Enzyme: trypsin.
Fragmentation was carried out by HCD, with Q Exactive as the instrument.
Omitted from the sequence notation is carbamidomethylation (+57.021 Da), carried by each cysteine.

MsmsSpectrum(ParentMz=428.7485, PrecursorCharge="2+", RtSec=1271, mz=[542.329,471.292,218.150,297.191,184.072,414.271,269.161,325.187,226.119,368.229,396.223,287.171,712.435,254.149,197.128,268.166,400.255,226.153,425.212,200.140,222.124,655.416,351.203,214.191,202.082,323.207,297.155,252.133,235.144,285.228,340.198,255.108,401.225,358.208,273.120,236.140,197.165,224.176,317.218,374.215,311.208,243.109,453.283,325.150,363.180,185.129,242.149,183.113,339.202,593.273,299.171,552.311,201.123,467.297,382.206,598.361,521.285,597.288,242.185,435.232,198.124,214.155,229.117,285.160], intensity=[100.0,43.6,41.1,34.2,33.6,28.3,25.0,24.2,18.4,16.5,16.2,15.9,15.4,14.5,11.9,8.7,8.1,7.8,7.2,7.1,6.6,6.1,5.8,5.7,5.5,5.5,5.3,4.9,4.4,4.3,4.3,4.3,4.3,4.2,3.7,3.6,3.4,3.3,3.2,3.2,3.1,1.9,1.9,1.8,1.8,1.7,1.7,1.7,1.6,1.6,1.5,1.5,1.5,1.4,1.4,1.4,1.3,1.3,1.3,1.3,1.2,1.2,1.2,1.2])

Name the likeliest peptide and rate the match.
GSGIAGPVAK
Estimated confidence: 99%

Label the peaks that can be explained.
m/z 184.072: b3-H2O
m/z 185.129: internal IA
m/z 197.128: internal PV
m/z 200.140: y2-H2O
m/z 201.123: y2-NH3
m/z 202.082: b3
m/z 218.150: y2
m/z 226.119: internal AGP
m/z 242.149: internal GIA
m/z 254.149: internal GPV
m/z 268.166: internal PVA
m/z 297.155: b4-H2O
m/z 299.171: internal GIAG
m/z 317.218: y3
m/z 325.187: internal AGPV
m/z 339.202: internal IAGP
m/z 414.271: y4
m/z 425.212: b6-H2O
m/z 471.292: y5
m/z 542.329: y6
m/z 655.416: y7
m/z 712.435: y8

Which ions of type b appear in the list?
b3.

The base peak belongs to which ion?
The peak at m/z 542.329 is assigned to y6, which represents the last 6 residues (AGPVAK), charge 1+.

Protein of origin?
Putative 60S ribosomal protein L23 (LMXM_34_3790, E9B6Q7), residues 113 to 122.